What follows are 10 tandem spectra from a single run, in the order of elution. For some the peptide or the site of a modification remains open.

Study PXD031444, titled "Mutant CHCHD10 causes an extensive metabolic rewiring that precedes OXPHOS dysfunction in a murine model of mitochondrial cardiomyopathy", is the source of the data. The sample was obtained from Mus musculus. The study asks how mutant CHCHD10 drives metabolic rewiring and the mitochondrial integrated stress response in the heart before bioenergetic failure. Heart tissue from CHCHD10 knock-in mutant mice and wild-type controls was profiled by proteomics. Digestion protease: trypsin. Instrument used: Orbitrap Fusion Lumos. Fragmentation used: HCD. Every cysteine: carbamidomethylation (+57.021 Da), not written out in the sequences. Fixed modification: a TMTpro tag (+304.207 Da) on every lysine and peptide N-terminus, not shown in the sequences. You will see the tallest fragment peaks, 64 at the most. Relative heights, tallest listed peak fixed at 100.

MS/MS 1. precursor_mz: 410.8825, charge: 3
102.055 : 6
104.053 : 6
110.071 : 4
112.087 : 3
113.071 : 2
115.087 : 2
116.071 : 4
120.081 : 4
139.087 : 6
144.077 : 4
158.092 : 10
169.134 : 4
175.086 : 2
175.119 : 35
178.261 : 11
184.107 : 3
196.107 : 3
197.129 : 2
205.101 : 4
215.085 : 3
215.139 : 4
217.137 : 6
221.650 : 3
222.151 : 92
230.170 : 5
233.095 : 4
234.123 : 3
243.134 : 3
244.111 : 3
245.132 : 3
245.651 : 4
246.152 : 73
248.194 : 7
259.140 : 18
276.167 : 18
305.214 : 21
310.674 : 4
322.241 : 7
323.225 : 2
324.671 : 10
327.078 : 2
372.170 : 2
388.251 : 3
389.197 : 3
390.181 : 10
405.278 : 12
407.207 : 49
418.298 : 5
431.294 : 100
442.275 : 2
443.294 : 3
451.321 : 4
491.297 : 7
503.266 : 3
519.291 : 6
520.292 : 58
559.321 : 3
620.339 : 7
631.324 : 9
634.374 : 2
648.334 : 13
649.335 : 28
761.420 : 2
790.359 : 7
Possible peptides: unknown

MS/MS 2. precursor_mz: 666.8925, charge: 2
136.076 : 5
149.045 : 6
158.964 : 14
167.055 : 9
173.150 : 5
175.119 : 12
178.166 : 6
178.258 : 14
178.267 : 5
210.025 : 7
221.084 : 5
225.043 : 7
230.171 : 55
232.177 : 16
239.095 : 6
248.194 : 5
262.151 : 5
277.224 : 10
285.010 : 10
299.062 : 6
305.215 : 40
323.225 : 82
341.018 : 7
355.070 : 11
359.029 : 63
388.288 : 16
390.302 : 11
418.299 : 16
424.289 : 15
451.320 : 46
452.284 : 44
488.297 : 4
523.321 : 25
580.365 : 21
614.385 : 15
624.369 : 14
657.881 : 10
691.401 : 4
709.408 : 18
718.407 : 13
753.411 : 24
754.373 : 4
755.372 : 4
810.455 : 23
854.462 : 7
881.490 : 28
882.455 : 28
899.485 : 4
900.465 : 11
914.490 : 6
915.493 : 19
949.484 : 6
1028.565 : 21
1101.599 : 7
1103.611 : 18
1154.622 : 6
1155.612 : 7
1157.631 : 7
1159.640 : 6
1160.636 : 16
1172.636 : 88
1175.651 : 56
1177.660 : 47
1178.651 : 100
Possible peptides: no confident match

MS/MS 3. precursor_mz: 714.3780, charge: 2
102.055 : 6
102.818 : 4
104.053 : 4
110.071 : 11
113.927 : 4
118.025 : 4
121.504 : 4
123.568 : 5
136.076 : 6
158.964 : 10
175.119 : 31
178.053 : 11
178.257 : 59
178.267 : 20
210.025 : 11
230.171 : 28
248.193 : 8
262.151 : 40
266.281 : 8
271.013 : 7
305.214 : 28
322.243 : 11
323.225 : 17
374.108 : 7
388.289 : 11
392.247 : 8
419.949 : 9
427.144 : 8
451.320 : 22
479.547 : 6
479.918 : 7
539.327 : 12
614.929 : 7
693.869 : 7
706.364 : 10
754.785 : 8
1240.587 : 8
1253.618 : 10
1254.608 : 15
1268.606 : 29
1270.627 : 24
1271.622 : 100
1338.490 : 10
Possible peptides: unknown

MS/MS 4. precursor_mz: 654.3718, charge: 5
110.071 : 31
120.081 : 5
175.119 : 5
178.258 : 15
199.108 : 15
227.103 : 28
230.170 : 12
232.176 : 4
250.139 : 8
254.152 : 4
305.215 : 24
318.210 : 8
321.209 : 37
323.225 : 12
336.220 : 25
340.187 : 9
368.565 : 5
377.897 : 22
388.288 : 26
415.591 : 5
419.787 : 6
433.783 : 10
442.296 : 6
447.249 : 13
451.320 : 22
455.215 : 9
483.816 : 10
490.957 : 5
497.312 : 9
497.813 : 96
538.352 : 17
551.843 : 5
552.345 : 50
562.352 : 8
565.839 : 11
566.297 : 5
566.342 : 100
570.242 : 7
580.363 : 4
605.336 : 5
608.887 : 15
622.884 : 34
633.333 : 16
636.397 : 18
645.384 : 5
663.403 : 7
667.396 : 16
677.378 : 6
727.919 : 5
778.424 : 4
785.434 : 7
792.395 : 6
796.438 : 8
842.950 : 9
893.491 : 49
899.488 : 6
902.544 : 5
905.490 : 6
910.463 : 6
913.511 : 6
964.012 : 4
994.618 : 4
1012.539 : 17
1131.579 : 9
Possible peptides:
1) TKM[Oxidation]SELRLYCDLLVQQVDK (confidence 0.30)
2) other (confidence 0.70)
Peak labels:
mz,ion
451.320,y1
566.342,y2
842.950,y11++
899.488,y12++
419.787,b2++
490.957,b7+++
305.215,cleaved tag

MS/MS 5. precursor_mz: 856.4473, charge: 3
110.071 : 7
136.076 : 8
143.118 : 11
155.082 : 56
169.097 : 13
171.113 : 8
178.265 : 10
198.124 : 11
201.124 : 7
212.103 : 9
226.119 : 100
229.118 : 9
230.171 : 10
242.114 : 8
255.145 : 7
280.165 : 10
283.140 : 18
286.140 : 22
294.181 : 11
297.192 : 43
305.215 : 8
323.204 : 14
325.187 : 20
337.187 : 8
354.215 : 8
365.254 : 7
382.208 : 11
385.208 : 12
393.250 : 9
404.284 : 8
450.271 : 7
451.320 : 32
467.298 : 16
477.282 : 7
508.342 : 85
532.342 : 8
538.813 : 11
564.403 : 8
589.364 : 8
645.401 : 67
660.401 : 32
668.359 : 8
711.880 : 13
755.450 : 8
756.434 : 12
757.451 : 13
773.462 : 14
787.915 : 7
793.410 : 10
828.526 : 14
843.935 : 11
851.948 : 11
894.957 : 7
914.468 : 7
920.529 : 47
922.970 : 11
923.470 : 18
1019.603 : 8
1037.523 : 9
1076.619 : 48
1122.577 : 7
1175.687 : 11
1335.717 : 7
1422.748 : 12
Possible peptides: unknown

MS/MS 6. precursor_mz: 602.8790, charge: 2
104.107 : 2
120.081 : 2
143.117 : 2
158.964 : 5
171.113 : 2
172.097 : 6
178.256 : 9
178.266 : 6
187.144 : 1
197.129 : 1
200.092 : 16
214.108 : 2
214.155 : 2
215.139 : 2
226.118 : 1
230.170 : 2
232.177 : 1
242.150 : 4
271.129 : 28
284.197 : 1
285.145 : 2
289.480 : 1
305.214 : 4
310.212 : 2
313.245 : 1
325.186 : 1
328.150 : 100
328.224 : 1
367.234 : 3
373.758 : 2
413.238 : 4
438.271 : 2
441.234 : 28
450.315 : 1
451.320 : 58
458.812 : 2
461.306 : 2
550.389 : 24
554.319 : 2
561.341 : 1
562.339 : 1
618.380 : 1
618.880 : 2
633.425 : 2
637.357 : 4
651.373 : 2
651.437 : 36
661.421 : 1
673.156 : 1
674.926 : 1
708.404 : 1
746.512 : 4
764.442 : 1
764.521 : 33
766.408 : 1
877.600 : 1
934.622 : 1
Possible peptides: no reliable match

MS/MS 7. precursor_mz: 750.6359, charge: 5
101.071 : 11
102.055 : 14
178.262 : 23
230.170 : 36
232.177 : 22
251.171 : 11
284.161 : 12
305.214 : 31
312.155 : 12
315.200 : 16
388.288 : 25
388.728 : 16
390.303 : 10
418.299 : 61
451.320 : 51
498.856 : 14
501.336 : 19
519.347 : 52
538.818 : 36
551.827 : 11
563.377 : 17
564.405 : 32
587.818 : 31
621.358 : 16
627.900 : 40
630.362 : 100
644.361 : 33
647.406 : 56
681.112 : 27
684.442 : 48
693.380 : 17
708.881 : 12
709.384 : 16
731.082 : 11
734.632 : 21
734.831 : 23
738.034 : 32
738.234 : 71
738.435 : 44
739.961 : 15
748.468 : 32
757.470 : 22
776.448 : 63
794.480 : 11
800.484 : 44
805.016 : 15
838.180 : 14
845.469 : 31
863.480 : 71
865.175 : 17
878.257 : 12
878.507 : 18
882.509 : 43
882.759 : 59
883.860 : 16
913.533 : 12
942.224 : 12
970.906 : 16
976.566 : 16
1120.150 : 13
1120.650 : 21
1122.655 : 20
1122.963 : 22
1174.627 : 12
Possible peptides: none found

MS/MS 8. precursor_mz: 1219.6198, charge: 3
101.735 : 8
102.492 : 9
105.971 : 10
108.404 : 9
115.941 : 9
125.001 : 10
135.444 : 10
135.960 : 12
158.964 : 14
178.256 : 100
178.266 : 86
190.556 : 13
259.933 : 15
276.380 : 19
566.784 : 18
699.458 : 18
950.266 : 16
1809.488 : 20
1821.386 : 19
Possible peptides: no reliable match

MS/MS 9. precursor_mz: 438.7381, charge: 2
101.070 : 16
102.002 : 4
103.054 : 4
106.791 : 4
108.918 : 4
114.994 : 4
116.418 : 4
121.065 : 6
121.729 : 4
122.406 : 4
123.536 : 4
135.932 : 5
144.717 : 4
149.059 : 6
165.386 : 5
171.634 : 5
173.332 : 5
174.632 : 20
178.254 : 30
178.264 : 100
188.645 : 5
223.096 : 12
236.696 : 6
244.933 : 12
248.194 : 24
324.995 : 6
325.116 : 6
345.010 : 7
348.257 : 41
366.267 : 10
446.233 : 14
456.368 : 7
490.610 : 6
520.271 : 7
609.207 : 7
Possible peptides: not identified

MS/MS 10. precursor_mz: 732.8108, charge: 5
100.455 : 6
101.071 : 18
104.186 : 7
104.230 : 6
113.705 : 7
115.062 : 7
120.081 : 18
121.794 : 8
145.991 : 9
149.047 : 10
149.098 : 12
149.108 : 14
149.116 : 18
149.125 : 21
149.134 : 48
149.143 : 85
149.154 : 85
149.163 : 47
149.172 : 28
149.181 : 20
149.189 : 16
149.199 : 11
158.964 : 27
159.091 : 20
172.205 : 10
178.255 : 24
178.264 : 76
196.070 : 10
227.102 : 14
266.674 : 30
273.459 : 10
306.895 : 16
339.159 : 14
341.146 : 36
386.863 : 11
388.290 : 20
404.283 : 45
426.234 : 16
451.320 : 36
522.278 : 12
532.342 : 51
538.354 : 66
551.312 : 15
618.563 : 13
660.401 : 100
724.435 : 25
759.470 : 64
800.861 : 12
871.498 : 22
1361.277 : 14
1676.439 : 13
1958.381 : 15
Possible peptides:
1) VQQVPENISFPAEEEKILEFWSK (confidence 0.90)
Protein: Isoleucine--tRNA ligase, cytoplasmic (Iars1, Q8BU30) | Species: Mus musculus
Peak labels:
mz,ion
451.320,y1
538.354,y2
724.435,y3
871.498,y4
404.283,b1
532.342,b2
660.401,b3
759.470,b4
341.146,internal-PEN
101.071,imm. Q
120.081,imm. F
159.091,imm. W